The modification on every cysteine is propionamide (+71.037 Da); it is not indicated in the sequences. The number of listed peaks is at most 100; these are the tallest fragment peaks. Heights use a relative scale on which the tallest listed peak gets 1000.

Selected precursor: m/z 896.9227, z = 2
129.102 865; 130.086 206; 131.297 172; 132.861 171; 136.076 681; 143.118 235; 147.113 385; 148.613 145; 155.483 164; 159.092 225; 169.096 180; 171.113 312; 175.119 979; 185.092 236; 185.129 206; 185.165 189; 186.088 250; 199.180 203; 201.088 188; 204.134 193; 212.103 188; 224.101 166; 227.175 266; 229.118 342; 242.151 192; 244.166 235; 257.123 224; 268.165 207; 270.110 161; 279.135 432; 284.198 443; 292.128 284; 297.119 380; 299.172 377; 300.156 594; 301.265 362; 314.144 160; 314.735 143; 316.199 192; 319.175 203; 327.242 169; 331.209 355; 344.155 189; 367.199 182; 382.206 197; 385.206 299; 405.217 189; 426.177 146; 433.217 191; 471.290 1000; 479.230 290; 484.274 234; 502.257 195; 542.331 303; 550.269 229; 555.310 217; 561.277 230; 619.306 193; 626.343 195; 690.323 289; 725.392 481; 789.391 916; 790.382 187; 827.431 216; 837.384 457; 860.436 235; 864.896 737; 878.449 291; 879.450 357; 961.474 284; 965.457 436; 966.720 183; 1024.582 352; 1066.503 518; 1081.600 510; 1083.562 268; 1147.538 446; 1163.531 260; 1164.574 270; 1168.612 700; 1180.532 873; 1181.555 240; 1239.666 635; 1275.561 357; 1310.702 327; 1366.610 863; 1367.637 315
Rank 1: IGQQWNTQFEQNGSR - 0.99
Intensity explained: 22%
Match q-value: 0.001
Interpreted peaks: 143.118 -> a2, 159.092 -> imm. W, 171.113 -> b2, 175.119 -> y1, 299.172 -> b3, 319.175 -> y3, 344.155 -> internal-NTQ, 433.217 -> y4, 561.277 -> y5, 690.323 -> y6, 837.384 -> y7, 965.457 -> y8, 1066.503 -> y9, 1180.532 -> y10, 1366.610 -> y11

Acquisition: Conditions of this sample: method: Q Exactive HF. Proteolysis: trypsin. Peptides were fragmented with HCD.